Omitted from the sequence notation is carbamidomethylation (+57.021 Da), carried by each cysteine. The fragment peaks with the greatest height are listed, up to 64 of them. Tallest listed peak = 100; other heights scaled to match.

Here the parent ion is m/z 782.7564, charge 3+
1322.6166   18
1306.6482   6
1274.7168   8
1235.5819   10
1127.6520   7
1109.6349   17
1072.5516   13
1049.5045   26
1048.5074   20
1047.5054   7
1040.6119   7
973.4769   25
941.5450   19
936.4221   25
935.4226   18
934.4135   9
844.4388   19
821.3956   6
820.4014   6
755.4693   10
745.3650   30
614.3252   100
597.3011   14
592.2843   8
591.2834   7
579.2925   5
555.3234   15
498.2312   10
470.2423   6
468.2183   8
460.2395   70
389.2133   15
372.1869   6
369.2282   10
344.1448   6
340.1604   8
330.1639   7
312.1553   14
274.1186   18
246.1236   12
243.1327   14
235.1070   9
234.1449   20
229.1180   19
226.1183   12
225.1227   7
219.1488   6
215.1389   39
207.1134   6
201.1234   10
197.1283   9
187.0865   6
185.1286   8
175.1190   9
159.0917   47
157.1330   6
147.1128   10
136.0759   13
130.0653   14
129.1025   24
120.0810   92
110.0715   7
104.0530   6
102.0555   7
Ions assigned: 147.1128 -> y1 +K, 389.2133 -> y3 +NQ, 614.3252 -> y5 +PQ, 745.3650 -> y6 +M, 844.4388 -> y7 +V, 973.4769 -> y8 +E, 1072.5516 -> y9 +V, 1306.6482 -> y11 +SF, 185.1286 -> b2 +LA, 755.4693 -> b7, 941.5450 -> b8 +W, 1040.6119 -> b9 +V, 1127.6520 -> b10 +S, 1274.7168 -> b11 +F, 129.1025 -> y1-H2O, 372.1869 -> y3-NH3, 597.3011 -> y5-NH3, 369.2282 -> b7-H2O^2+, 1109.6349 -> b10-H2O, 555.3234 -> b10-H2O^2+, 157.1330 -> a2, 197.1283 -> internal TI-H2O, 201.1234 -> internal ID-CO, 207.1134 -> internal SF-CO, 215.1389 -> internal TI, 226.1183 -> internal PQ, 229.1180 -> internal ID, 235.1070 -> internal SF, 340.1604 -> internal PQN, 468.2183 -> internal PQNQ, 102.0555 -> immonium E, 104.0530 -> immonium M, 120.0810 -> immonium F, 159.0917 -> immonium W
Best candidate: LALKTIDWVSFVEVMPQNQK [0.99]
Molecular formula: C108H172N26O30S; Theoretical neutral mass: 2345.2453 Da; Error: +0.9 ppm; Explained intensity: 61%; Cleavages seen: 12 of 19; Taxon: Mus musculus; Measured neutral mass: 2345.247 Da
Looks chimeric with: ELSWLDDLMPESK, charge 2, m/z 781.87; its peaks: 234.1449 -> y2, 243.1327 -> b2, 330.1639 -> b3, 460.2395 -> y4, 591.2834 -> y5, 934.4135 -> y8, 1047.5054 -> y9

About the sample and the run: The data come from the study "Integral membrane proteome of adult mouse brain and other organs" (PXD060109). The sample was taken from Mus musculus. Sample details: genotype: wild type; material: forebrain; extract: integral membrane fraction (carbonate-extracted); time: adult. The protease here was trypsin.